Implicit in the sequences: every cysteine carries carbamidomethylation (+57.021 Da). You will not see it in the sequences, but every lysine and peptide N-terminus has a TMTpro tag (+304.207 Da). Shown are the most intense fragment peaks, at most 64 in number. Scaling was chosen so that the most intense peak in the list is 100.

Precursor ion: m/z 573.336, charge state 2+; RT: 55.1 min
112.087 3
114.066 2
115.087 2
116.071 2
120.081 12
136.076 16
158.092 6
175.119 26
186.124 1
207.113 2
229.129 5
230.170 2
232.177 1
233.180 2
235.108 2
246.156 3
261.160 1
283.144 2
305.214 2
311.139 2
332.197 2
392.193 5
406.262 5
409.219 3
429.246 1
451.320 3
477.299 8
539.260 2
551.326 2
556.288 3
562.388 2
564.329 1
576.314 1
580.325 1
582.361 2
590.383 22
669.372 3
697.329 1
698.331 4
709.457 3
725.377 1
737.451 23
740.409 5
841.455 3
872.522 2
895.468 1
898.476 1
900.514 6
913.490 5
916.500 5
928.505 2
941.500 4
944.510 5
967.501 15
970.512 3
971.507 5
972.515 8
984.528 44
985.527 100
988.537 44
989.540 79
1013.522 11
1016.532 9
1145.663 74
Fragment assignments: [(112.087, "imm R-NH3"), (120.081, "imm F"), (136.076, "imm Y"), (158.092, "y1-NH3+"), (175.119, "y1+"), (229.129, "y2-NH3+"), (246.156, "y2+"), (305.214, "whole tag"), (332.197, "internal ALF"), (392.193, "y3-NH3+"), (406.262, "b1+"), (409.219, "y3+"), (477.299, "b2+"), (539.260, "y4-NH3+"), (556.288, "y4+"), (562.388, "a3+"), (564.329, "p-H2O++"), (590.383, "b3+"), (669.372, "y5+"), (709.457, "a4+"), (737.451, "b4+"), (740.409, "y6+"), (872.522, "a5+"), (900.514, "b5+"), (1145.663, "p+")]
Candidate peptides:
1. TALFYAR, probability 99%
PTMs: only the fixed ones | Calculated mass: 1144.6565 Da | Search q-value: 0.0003 | Residues whose order the peaks leave open: none

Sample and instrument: Derived from Rattus norvegicus. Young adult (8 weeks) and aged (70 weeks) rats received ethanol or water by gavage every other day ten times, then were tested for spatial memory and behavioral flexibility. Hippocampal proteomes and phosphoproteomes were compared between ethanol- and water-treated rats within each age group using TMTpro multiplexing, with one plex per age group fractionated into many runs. The sample: material: hippocampus; time: aged (70 weeks old at start); tmt mix: ethanol gavage and water gavage rats; fraction: 15. Digestion protease: trypsin. Measured on Q Exactive HF.